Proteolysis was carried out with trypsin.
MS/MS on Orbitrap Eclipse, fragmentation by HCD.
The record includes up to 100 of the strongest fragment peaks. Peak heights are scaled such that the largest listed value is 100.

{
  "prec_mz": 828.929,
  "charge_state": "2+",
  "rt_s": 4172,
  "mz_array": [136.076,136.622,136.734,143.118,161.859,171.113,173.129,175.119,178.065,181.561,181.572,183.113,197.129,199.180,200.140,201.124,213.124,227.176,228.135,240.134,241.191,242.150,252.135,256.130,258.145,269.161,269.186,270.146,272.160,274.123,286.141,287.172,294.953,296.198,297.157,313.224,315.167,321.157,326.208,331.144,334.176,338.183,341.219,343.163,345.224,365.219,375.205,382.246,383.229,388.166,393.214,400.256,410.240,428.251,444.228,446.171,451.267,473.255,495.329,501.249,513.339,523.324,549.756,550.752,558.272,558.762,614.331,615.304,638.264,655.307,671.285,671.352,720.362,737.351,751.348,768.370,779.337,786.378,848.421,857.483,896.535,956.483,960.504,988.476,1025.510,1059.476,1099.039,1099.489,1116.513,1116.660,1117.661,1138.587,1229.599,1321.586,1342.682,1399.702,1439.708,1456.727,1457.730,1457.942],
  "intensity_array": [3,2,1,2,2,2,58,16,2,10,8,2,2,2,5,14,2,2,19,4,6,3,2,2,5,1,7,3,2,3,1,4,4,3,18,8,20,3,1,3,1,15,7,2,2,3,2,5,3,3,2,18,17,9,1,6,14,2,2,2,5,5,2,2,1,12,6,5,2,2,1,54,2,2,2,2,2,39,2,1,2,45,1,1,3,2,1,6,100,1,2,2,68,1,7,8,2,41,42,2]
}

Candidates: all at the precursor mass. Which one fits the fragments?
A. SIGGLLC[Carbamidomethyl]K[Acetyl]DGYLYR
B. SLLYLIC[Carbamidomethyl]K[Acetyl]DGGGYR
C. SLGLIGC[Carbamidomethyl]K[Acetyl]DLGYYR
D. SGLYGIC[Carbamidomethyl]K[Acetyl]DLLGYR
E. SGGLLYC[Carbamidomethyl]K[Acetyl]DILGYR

It's A: SIGGLLC[Carbamidomethyl]K[Acetyl]DGYLYR. Counting the matched b and y ions gives 18 for A, 4 for B, 13 for C, 5 for D and 8 for E.

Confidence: 99%
Annotation:
m/z 175.119: y1
m/z 338.183: y2
m/z 451.267: y3
m/z 614.331: y4
m/z 671.352: y5
m/z 786.378: y6
m/z 956.483: y7
m/z 1116.513: y8
m/z 558.762: y8++
m/z 1229.599: y9
m/z 615.304: y9++
m/z 1342.682: y10
m/z 1399.702: y11
m/z 1456.727: y12
m/z 201.124: b2
m/z 258.145: b3
m/z 315.167: b4
m/z 428.251: b5
m/z 321.157: y2-NH3
m/z 768.370: y6-H2O
m/z 1099.489: y8-NH3
m/z 549.756: y8-H2O++
m/z 1439.708: y12-NH3
m/z 183.113: b2-H2O
m/z 240.134: b3-H2O
m/z 297.157: b4-H2O
m/z 410.240: b5-H2O
m/z 523.324: b6-H2O
m/z 1025.510: b10-H2O
m/z 173.129: a2
m/z 287.172: a4
m/z 400.256: a5
m/z 171.113: internal IG
m/z 199.180: internal LL-CO
m/z 227.176: internal LL
m/z 228.135: internal IGG
m/z 274.123: internal LC[Carbamidomethyl]
m/z 286.141: internal K[Acetyl]D
m/z 331.144: internal C[Carbamidomethyl]K[Acetyl]
m/z 334.176: internal GYL
m/z 341.219: internal IGGL
m/z 343.163: internal K[Acetyl]DG
m/z 444.228: internal LC[Carbamidomethyl]K[Acetyl]
m/z 446.171: internal C[Carbamidomethyl]K[Acetyl]D
m/z 136.076: imm(Y)
m/z 143.118: imm(K(ac))
m/z 1457.730: y12 isotope